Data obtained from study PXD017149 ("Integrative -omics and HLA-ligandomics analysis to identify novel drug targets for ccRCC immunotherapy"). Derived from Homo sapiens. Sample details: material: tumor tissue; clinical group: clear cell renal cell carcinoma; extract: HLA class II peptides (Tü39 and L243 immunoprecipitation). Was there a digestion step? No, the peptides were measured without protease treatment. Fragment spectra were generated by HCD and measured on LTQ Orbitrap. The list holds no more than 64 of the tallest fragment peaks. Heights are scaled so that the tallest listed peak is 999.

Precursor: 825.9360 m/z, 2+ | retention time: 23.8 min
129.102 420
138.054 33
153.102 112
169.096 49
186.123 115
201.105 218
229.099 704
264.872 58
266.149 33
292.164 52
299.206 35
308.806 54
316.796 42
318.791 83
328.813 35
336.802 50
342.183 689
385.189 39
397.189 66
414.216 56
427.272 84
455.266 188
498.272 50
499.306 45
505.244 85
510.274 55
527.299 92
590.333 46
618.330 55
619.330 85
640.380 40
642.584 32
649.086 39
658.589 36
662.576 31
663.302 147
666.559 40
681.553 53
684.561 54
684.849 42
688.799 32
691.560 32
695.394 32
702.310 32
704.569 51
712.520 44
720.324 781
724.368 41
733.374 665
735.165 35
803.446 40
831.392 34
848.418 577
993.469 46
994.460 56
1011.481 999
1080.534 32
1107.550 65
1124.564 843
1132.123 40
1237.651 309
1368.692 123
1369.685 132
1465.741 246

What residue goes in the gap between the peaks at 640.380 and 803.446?
The peaks are 163.066 apart, matching tyrosine (Y) with residue mass 163.063.

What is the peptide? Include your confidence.
GKPMIIYKGGTSREGG [very strong, 99%]

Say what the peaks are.
y7+ = 663.302, y8+ +G = 720.324, y9+ +K = 848.418, y10+ +Y = 1011.481, y11+ +I = 1124.564, y12+ +I = 1237.651, y12++ = 619.330, y13+ +M = 1368.692, y13++ = 684.849, y14+ +P = 1465.741, y14++ = 733.374, b2+ +GK = 186.123, b4+ +PM = 414.216, b5+ +I = 527.299, b6+ +I = 640.380, b7+ +Y = 803.446, y8-H2O+ = 702.310, y9-NH3+ = 831.392, y10-H2O+ = 993.469, y10-NH3+ = 994.460, y14-H2O++ = 724.368, b2-NH3+ = 169.096, b3-NH3+ = 266.149, b4-NH3+ = 397.189, b5-NH3+ = 510.274, a5+ = 499.306, int(PM-CO) = 201.105, int(PM) = 229.099, int(YK) = 292.164, int(PMI) = 342.183, int(PMII) = 455.266, int(PMIIY) = 618.330, y13+ iso1 = 1369.685

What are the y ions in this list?
y7, y8, y9, y10, y11, y12, y13 and y14.